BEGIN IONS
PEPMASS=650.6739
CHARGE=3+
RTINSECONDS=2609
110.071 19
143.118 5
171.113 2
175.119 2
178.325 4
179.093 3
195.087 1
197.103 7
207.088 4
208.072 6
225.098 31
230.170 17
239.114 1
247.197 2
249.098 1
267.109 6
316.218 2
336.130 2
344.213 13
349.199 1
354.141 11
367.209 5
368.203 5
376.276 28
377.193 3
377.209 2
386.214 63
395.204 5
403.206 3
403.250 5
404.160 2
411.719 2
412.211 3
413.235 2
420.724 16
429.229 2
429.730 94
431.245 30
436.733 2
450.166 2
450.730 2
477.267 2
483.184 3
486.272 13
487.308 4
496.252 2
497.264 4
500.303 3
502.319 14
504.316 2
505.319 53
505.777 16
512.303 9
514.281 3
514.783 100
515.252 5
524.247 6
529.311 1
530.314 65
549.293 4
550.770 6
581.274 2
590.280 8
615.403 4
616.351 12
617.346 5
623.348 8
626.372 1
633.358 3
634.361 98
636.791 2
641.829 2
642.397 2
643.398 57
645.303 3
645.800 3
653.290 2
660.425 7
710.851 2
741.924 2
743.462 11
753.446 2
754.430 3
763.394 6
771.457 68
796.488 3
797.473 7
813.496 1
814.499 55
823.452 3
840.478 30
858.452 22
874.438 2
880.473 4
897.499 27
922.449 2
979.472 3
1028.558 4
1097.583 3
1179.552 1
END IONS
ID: [TMT6plex]-NSVLQC[Trioxidation]GISHEEK[TMT6plex] (0.90)
Modifications: a TMT 6/10/11-plex tag on the N-terminus, trioxidation on C6 and a TMT 6/10/11-plex tag on K13; Cleavages seen: 12 of 12; Source protein: AMP deaminase 1 (Ampd1, Q3V1D3); Protein positions: 683-695; Species: Mus musculus; Neutral mass: 1949.000 Da; Residues whose order the peaks leave open: none
Marked peaks: H immonium 110.071 | internal GI-CO 143.118 | internal GI 171.113 | internal SH-CO 197.103 | internal SH-H2O 207.088 | internal SH 225.098 | whole tag 230.170 | internal HE-CO 239.114 | internal HE-H2O 249.098 | internal HE 267.109 | a1+ 316.218 | internal SHE-H2O 336.130 | b1+ 344.213 | internal SHE 354.141 | y1+ 376.276 | y4-H2O++ 377.209 | y4++ 386.214 | internal GISH 395.204 | a2+ 403.250 | b2-H2O+ 413.235 | y5-H2O++ 420.724 | y5++ 429.730 | b2+ 431.245 | internal LQC[Trioxidation]G 450.166 | y6-H2O++ 477.267 | internal SHEE 483.184 | y6++ 486.272 | y2-H2O+ 487.308 | a3+ 502.319 | y2+ 505.319 | y7-H2O++ 505.777 | b3-H2O+ 512.303 | y7++ 514.783 | b3+ 530.314 | y8-H2O++ 581.274 | y8++ 590.280 | a4+ 615.403 | y3-H2O+ 616.351 | b4-NH3+ 626.372 | y3+ 634.361 | b4+ 643.398 | y9-H2O++ 645.303 | y9-NH3++ 645.800 | y10++ 710.851 | a5+ 743.462 | b5-H2O+ 753.446 | b5-NH3+ 754.430 | b5+ 771.457 | y5+ 858.452 | b6+ 922.449 | b7+ 979.472 | y7+ 1028.558 | y8+ 1179.552

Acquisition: The sample derives from Mus musculus. The study asks how the natural compound Corylin delays aging in mice, using proteome, phosphoproteome and lysine acetylome profiling of quadriceps, kidney and liver from male and female mice. Young, aged, and aged Corylin-treated mice are compared, with samples multiplexed by TMT 10-plex labeling alongside a pooled reference channel. These runs are the phosphoproteome part. The sample: strain: C57BL/6J; material: quadriceps muscle; extract: TiO2 phosphopeptide enrichment (acetyl-lysine flow-through); sex: male; mixed groups: young, aged, aged + Corylin, pooled reference. Protease for the digest: trypsin. Data were collected on Orbitrap Fusion Lumos.